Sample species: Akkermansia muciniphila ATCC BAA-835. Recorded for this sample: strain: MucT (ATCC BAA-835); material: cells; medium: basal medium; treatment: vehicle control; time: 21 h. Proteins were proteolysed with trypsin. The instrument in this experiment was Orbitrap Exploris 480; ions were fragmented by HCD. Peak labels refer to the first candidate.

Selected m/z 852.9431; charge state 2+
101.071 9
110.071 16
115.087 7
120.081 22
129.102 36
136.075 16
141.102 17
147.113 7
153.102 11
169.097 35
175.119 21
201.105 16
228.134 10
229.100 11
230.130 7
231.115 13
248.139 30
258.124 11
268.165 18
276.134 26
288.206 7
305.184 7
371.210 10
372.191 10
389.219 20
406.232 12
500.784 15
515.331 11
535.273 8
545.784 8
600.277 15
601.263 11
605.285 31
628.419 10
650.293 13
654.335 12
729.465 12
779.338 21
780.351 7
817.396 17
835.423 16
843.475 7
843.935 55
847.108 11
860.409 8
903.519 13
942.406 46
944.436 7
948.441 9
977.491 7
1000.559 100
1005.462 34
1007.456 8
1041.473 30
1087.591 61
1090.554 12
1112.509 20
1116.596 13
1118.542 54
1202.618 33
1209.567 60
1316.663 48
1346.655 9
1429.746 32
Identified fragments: 1000.56 -> y8, 1087.59 -> y9, 843.94 -> p-H2O²⁺, 1316.66 -> y11, 1202.62 -> y10, 1429.75 -> y12, 248.14 -> a2, 276.13 -> b2, 120.08 -> F immonium, 175.12 -> y1, 389.22 -> b3, 600.28 -> b5-H2O, 500.78 -> y8²⁺, 903.52 -> y7, 729.47 -> y6, 258.12 -> b2-H2O, 515.33 -> y4, 601.26 -> b5-NH3, 372.19 -> b3-NH3, 228.13 -> int. LN, 628.42 -> y5, 371.21 -> b3-H2O, 101.07 -> a1, 288.21 -> y2
Proposed peptide: QFLNDSPC(+71.04)TLNLLR (highly likely)
Chemical formula: C74H121N21O23S
Matched intensity: 46%
Bonds covered: 11 of 13
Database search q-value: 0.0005
Protein match: DNA repair protein RecN (Amuc_0877, B2UQH5)
Position in protein: 106-119
Organism: Akkermansia muciniphila
Observed mass: 1703.872 Da
Order not shown by the fragments: Q1-F2, N11-L12